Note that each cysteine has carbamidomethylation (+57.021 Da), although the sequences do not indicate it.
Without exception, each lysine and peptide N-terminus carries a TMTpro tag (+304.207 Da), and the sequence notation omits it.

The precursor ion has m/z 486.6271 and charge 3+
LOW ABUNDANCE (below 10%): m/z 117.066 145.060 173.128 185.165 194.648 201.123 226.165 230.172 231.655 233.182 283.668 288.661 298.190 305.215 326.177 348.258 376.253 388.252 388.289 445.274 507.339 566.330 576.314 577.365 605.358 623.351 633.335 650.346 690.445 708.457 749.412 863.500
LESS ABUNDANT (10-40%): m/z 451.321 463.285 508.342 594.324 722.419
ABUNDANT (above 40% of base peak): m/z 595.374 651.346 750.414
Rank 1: ASMGVLSGK, probability 99%
Modifications: only the fixed ones
Formula: C51[13C]14H114N12[15N]4O18S
Explained intensity: 93%
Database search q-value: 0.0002
From protein: TP53-binding protein 1 (TP53BP1, Q12888)
Location: 1659-1667
Protein's organism: Homo sapiens
Neutral mass: 1456.859 Da
What each peak is:
m/z 117.066: internal-SG-28
m/z 145.060: internal-SG
m/z 173.128: internal-LS-28
m/z 201.123: internal-LS
m/z 226.165: y1^2+
m/z 298.190: y3^2+
m/z 305.215: tag ion
m/z 348.258: a1
m/z 376.253: b1
m/z 445.274: b2-18
m/z 451.321: y1
m/z 463.285: b2
m/z 508.342: y2
m/z 566.330: a3
m/z 576.314: b3-18
m/z 577.365: y3-18
m/z 594.324: b3
m/z 595.374: y3
m/z 623.351: a4
m/z 633.335: b4-18
m/z 651.346: b4
m/z 690.445: y4-18
m/z 708.457: y4
m/z 722.419: a5
m/z 750.414: b5
m/z 863.500: b6

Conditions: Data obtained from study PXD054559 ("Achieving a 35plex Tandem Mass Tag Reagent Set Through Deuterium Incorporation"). The sample is from Homo sapiens. Sample details: material: cells. The digestion used trypsin. The method of fragmentation was HCD.